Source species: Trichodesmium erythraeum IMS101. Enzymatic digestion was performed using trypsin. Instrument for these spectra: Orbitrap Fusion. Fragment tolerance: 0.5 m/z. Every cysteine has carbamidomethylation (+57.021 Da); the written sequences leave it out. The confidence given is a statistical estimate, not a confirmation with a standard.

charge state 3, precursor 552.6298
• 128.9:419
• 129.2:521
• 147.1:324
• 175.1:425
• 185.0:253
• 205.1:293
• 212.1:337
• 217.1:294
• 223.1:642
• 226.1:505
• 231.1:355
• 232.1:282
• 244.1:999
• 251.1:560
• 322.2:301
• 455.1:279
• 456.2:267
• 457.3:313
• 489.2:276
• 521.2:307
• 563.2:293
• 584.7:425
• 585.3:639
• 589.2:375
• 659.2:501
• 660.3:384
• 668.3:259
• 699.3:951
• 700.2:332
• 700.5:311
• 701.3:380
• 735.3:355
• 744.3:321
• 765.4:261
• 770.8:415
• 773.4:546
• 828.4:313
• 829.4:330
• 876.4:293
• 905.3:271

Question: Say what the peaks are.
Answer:
- 147.1: y1 +K
- 244.1: y2 +P
- 699.3: y6
- 251.1: b2 +HI
- 455.1: b4 +GM(ox)
- 701.3: b6 +VF
- 829.4: b7 +Q
- 584.7: b10++ +KPN
- 226.1: y2-H2O
- 223.1: a2
- 700.2: y6 13C

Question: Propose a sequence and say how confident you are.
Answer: {"HIGM(ox)VFQKPNPFPK": "almost certain"}

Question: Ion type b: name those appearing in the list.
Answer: b2, b4, b6, b7 and b10.

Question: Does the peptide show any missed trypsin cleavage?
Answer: Missed cleavages: none.